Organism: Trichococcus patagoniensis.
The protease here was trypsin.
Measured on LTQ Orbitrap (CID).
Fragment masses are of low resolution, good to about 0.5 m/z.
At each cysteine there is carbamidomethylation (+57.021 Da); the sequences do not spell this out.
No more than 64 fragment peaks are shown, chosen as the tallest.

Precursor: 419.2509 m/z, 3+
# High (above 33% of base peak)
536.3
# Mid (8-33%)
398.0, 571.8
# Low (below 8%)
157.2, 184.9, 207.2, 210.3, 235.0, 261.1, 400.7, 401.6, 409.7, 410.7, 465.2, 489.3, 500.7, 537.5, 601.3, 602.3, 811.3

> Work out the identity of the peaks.
y9^2 500.7
y10^2 +A 536.3
y11^2 +A 571.8
b2 +LA 184.9

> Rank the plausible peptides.
- LAAAQVAIKENK | 99%

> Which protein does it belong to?
Pyruvate, phosphate dikinase (C8U37_10580, A0A2T5IMY6), residues 864 to 875.

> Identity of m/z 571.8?
At m/z 571.8: y11^2, corresponding to the last 11 residues (AAAQVAIKENK), charge 2+.

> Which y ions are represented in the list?
y9, y10 and y11.